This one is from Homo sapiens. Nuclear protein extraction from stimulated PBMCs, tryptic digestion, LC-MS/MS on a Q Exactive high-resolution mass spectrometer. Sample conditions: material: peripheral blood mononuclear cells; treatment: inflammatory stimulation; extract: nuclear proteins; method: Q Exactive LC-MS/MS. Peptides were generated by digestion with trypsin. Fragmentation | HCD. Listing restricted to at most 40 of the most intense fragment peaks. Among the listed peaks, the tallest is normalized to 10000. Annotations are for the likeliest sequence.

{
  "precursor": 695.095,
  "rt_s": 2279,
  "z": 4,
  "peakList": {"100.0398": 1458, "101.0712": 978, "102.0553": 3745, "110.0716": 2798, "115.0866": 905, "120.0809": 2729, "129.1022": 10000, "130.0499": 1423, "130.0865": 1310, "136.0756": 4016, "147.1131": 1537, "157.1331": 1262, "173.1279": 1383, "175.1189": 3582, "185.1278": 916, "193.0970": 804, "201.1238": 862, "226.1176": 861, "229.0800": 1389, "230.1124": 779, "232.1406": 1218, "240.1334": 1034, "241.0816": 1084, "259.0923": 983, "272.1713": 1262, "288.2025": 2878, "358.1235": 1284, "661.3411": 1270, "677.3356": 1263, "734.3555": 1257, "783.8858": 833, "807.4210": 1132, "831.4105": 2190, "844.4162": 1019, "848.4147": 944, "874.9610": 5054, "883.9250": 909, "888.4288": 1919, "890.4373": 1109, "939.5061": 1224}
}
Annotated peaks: y1 +R (175.1189); y2 +L (288.2025); y10^2 (661.3411); y14^2 (874.9610); y20^3 (807.4210); b1 +[Acetyl]-G (100.0398); b2 +E (229.0800); b3 +E (358.1235); imm. E (102.0553); imm. F (120.0809)
Plausible peptides:
* [Acetyl]-GEEANDDKKPTTKFELERETELR (prob. 90%)
Molecular formula: C117H189N33O45 | Source protein: Polyribonucleotide 5'-hydroxyl-kinase Clp1 (CLP1, Q92989) | Location: 2-24 | Precursor neutral mass: 2776.351 Da